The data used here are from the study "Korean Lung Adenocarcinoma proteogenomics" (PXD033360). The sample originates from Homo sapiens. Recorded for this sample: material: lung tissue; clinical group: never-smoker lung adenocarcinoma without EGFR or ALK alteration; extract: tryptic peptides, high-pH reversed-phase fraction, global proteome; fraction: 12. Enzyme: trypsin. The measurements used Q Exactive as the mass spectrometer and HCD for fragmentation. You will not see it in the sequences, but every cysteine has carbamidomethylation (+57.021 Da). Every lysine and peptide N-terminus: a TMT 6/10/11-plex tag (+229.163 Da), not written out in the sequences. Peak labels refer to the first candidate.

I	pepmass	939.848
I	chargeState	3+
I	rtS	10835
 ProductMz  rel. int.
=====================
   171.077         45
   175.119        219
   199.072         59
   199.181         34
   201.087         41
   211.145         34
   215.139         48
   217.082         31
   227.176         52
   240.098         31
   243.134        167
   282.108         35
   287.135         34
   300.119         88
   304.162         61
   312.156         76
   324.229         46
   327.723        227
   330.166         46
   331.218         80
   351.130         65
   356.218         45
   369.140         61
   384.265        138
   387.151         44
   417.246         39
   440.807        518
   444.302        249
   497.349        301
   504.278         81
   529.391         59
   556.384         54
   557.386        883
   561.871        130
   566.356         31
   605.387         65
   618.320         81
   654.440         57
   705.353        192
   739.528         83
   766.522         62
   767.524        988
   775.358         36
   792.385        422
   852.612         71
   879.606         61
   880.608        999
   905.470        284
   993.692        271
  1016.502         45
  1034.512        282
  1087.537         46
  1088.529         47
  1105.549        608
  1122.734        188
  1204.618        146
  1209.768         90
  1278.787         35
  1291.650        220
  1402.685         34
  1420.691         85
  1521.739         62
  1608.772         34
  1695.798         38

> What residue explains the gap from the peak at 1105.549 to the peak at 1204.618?
Observed 99.069, residue mass 99.068, matched to valine (V).

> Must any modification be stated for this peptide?
No.

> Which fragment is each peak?
175.119: y1, 199.072: internal-ES-H2O, 199.181: internal-LL-CO, 201.087: internal-AE, 211.145: internal-LP, 215.139: internal-LE-CO, 217.082: internal-ES, 227.176: internal-LL, 243.134: internal-LE, 287.135: y2-NH3, 304.162: y2, 312.156: internal-LES-H2O, 324.229: internal-LLP, 330.166: internal-LES, 331.218: b1, 356.218: internal-LLE, 417.246: y3, 444.302: b2, 504.278: y4, 529.391: a3, 557.386: b3, 566.356: internal-PLLLE, 618.320: y5, 654.440: b4, 705.353: y6, 739.528: a5, 767.524: b5, 775.358: y7-NH3, 792.385: y7, 852.612: a6, 880.608: b6, 905.470: y8, 993.692: b7, 1016.502: y9-H2O, 1034.512: y9, 1087.537: y10-H2O, 1088.529: y10-NH3, 1105.549: y10, 1122.734: b8, 1204.618: y11, 1209.768: b9, 1278.787: b10-H2O, 1291.650: y12, 1402.685: y13-H2O, 1420.691: y13, 1521.739: y14, 1608.772: y15, 1695.798: y16

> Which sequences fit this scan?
{"TLLPLLLESSTESVAEISSNSLER": "99%"}

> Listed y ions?
y1, y2, y3, y4, y5, y6, y7, y8, y9, y10, y11, y12, y13, y14, y15 and y16.

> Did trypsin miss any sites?
Zero.

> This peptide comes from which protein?
E3 ubiquitin-protein ligase UBR4 (UBR4, Q5T4S7), residues 1313 to 1336.

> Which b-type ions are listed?
b1, b2, b3, b4, b5, b6, b7, b8 and b9.